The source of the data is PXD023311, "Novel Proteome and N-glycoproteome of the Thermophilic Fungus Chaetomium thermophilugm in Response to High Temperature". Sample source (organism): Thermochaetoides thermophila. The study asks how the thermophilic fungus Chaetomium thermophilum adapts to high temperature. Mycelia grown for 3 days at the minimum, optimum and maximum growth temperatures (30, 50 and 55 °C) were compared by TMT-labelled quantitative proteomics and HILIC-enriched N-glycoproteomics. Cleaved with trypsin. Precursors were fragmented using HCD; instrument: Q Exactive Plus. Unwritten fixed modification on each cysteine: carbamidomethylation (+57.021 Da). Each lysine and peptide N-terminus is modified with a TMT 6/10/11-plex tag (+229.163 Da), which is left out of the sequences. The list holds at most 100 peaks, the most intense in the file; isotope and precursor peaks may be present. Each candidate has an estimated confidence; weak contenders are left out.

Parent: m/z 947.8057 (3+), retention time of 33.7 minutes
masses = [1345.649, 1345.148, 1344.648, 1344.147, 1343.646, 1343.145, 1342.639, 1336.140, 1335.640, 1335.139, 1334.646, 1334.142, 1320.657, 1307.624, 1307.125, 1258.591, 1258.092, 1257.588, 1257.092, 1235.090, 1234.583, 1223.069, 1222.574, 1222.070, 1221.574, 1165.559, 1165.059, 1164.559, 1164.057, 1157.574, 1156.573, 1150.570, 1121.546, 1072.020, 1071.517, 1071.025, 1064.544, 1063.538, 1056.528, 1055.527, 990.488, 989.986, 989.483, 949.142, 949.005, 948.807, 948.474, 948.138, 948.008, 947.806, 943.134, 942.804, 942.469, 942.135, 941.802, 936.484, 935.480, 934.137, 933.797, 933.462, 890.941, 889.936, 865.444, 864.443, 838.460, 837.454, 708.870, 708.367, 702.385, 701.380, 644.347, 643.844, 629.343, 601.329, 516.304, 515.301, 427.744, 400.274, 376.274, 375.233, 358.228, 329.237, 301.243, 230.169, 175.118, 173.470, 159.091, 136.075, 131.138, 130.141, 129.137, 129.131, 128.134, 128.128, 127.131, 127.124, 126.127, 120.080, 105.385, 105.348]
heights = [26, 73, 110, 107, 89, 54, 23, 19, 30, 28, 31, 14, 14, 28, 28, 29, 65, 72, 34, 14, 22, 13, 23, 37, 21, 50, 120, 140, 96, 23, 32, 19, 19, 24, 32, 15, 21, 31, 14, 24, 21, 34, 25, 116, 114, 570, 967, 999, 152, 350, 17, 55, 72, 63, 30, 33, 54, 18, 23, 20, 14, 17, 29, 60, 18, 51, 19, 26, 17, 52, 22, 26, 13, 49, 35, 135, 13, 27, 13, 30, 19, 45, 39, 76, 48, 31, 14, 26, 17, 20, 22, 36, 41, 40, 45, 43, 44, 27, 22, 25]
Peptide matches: {"VADWYAQSFEELTSMPRPELSR": "99%"}
Modifications: only the fixed ones; Elemental formula: C124[13C]4H194N31[15N]O39S; Monoisotopic mass: 2840.4006 Da; Intensity explained: 82%; Species: Chaetomium thermophilum; Neutral mass: 2840.395 Da
Fragment annotation:
y1+: 175.12
y3+: 375.23
y5+: 601.33
y7++: 427.74
y11++: 643.84
y12++: 708.37
y15++: 889.94
y17++: 989.48
y18++: 1071.03
y19++: 1164.06
y20++: 1221.57
y21++: 1257.09
b1+: 329.24
b2+: 400.27
b3+: 515.30
b4+: 701.38
b5+: 864.44
b6+: 935.48
b7+: 1063.54
b8+: 1150.57
b21++: 1334.14
y7-NH3+: 837.45
y9-NH3+: 1055.53
y10-NH3+: 1156.57
a1+: 301.24
parent-H2O+++: 941.80
parent-NH3+++: 942.14
parent+++: 947.81
F immonium: 120.08
Y immonium: 136.08
W immonium: 159.09
cleaved tag: 230.17
tag reporter: 126.13
tag reporter: 127.12
tag reporter: 127.13
tag reporter: 128.13
tag reporter: 128.13
tag reporter: 129.13
tag reporter: 129.14
tag reporter: 130.14
tag reporter: 131.14
b3+ isotope: 516.30
y11++ isotope: 644.35
b4+ isotope: 702.39
y12++ isotope: 708.87
y7-NH3+ isotope: 838.46
b5+ isotope: 865.44
b6+ isotope: 936.48
parent-NH3+++ isotope: 942.47
parent-NH3+++ 2nd isotope: 942.80
parent-NH3+++ 3rd isotope: 943.13
parent+++ isotope: 948.14
parent+++ 2nd isotope: 948.47
parent+++ 3rd isotope: 948.81
y17++ isotope: 989.99
y17++ 2nd isotope: 990.49
y9-NH3+ isotope: 1056.53
b7+ isotope: 1064.54
y18++ isotope: 1071.52
y18++ 2nd isotope: 1072.02
y10-NH3+ isotope: 1157.57
y19++ isotope: 1164.56
y19++ 2nd isotope: 1165.06
y19++ 3rd isotope: 1165.56
y20++ isotope: 1222.07
y20++ 2nd isotope: 1222.57
y20++ 3rd isotope: 1223.07
y21++ isotope: 1257.59
y21++ 2nd isotope: 1258.09
y21++ 3rd isotope: 1258.59
b21++ isotope: 1334.65
b21++ 2nd isotope: 1335.14
b21++ 3rd isotope: 1335.64